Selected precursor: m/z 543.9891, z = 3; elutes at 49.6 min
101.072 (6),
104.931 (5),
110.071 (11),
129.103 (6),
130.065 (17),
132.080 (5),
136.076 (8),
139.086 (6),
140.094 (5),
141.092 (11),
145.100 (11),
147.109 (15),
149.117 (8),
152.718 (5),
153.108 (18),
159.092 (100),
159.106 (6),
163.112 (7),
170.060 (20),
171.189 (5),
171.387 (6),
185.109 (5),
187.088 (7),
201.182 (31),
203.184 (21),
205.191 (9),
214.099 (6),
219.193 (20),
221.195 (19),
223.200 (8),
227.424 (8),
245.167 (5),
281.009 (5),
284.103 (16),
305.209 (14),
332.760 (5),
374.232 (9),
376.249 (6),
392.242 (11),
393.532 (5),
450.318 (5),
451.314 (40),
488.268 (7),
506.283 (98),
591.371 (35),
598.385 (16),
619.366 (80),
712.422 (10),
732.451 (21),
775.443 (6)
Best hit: (+304.21)-SNLIWNFK(+304.21)
Est. probability: 0.99
Close rivals: none
Modified residues: an iTRAQ 8-plex tag on the N-terminus and an iTRAQ 8-plex tag on K8; Mass error: -2.8 ppm; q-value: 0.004; Measured neutral mass: 1628.945 Da
Assigned peaks:
101.072 (6) ?,
104.931 (5) ?,
110.071 (11) ?,
129.103 (6) ?,
130.065 (17) ?,
132.080 (5) ?,
136.076 (8) ?,
139.086 (6) ?,
140.094 (5) ?,
141.092 (11) ?,
145.100 (11) ?,
147.109 (15) ?,
149.117 (8) ?,
152.718 (5) ?,
153.108 (18) ?,
159.092 (100) W immonium,
159.106 (6) ?,
163.112 (7) ?,
170.060 (20) ?,
171.189 (5) ?,
171.387 (6) ?,
185.109 (5) ?,
187.088 (7) ?,
201.182 (31) ?,
203.184 (21) ?,
205.191 (9) ?,
214.099 (6) ?,
219.193 (20) ?,
221.195 (19) ?,
223.200 (8) ?,
227.424 (8) ?,
245.167 (5) ?,
281.009 (5) ?,
284.103 (16) ?,
305.209 (14) cleaved tag,
332.760 (5) ?,
374.232 (9) ?,
376.249 (6) ?,
392.242 (11) b(1),
393.532 (5) ?,
450.318 (5) ?,
451.314 (40) y(1),
488.268 (7) b(2)-H2O,
506.283 (98) b(2),
591.371 (35) a(3),
598.385 (16) y(2),
619.366 (80) b(3),
712.422 (10) y(3),
732.451 (21) b(4),
775.443 (6) ?

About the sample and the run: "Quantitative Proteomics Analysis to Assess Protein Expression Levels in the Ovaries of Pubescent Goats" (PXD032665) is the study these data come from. The biological source of the sample is Capra hircus. Conditions of this sample: strain: Anhui white goat; material: ovary; itraq mix: prepubertal and pubertal ovaries. The peptides come from proteins digested with trypsin. MS instrument: Q Exactive HF.